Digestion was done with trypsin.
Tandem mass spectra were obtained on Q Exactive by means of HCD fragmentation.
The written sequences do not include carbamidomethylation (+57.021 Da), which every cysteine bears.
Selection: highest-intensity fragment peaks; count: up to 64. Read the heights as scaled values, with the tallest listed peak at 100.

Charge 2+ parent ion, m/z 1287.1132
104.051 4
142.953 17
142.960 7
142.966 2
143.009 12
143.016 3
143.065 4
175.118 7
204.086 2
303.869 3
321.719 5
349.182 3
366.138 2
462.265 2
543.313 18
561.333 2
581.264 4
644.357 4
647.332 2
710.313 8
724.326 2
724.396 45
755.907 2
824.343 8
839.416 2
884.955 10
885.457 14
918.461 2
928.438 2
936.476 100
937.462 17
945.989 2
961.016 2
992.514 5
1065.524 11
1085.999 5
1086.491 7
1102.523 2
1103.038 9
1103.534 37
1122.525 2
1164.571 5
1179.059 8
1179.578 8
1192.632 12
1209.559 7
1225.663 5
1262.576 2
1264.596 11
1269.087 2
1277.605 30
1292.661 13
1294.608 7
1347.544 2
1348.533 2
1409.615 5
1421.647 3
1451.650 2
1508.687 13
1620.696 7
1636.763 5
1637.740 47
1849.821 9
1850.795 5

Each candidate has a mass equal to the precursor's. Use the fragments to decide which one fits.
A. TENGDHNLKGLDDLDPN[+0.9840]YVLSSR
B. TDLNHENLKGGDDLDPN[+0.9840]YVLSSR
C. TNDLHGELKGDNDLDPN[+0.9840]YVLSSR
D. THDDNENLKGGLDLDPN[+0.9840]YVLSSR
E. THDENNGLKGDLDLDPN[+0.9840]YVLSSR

Candidate B: TDLNHENLKGGDDLDPN[+0.9840]YVLSSR.

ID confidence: 99%
Marked peaks:
- 175.12: y1
- 349.18: y3
- 462.27: y4
- 561.33: y5
- 581.26: b5
- 710.31: b6
- 724.40: y6
- 824.34: b7
- 839.42: y7
- 918.46: y8-H2O
- 936.48: y8
- 1065.52: b9
- 1122.53: y20²⁺
- 1164.57: y10
- 1179.06: y21²⁺
- 1179.58: b11
- 1262.58: y11-NH3
- 1294.61: b12
- 1409.62: b13
- 1451.65: y13
- 1508.69: y14
- 1620.70: b15-NH3
- 1636.76: y15
- 1637.74: b15
- 1849.82: b17